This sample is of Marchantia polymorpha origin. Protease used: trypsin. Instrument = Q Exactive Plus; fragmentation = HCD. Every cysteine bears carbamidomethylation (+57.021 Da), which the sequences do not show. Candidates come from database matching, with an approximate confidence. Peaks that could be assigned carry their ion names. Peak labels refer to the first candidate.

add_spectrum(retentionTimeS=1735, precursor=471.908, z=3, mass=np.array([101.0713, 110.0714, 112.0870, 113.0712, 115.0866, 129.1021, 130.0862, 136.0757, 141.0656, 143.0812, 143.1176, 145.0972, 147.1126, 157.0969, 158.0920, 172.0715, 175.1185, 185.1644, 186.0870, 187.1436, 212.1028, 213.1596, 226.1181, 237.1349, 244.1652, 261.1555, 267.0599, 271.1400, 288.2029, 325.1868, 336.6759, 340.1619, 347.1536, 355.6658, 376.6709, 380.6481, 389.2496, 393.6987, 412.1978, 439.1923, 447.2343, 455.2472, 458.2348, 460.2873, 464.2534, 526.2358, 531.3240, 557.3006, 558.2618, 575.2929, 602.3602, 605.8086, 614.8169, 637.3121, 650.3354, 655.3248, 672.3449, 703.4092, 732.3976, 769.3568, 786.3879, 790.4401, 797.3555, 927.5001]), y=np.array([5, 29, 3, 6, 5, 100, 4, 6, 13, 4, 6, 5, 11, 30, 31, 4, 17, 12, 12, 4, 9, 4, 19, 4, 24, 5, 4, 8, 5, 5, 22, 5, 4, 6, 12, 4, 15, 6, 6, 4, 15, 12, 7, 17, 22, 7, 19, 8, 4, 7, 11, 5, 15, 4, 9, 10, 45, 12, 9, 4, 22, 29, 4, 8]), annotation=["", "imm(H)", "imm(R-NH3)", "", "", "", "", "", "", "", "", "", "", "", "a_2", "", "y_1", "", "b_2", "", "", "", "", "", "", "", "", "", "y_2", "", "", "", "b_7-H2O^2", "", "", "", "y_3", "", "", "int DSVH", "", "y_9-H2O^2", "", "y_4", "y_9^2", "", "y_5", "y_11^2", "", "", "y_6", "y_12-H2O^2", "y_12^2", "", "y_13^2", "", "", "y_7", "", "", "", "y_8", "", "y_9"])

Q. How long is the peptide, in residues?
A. The peptide is 14 residues long.

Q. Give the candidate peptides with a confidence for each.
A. {"NADSVHSTAAATLR": "99%"}

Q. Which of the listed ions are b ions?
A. b2.

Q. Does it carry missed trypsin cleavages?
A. There are none.